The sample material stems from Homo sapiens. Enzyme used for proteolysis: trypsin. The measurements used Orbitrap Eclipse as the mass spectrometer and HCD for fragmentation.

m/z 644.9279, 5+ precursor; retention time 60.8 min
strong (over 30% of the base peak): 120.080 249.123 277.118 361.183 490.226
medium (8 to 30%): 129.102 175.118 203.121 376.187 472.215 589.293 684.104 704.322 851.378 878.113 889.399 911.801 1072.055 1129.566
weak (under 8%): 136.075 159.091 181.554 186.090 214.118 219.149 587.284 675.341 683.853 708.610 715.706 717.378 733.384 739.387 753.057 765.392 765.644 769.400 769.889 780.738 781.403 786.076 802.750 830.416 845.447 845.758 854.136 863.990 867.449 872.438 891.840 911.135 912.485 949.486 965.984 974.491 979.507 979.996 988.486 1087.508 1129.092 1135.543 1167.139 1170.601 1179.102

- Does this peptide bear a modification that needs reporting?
  Yes, the following: carbamidomethylation on C10.

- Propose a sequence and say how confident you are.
  FEVNPVWKKC(+57.02)LEEQGLKFVGQDVEGER [0.99]

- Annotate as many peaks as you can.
  120.080: imm. F, 159.091: imm. W, 175.118: y_1, 214.118: internal VN, 249.123: a_2, 277.118: b_2, 361.183: y_3, 376.187: b_3, 472.215: b_4-H2O, 490.226: b_4, 587.284: b_5, 589.293: y_5, 704.322: y_6, 717.378: y_13^2+, 781.403: y_14^2+, 830.416: b_13^2+, 845.758: y_21^3+, 872.438: b_7, 878.113: b_22^3+, 889.399: y_8, 911.135: b_23^3+, 979.507: b_16^2+, 988.486: y_9, 1135.543: y_10

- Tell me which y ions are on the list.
  y1, y3, y5, y6, y8, y9, y10, y13, y14 and y21.

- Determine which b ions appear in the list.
  b2, b3, b4, b5, b7, b13, b16, b22 and b23.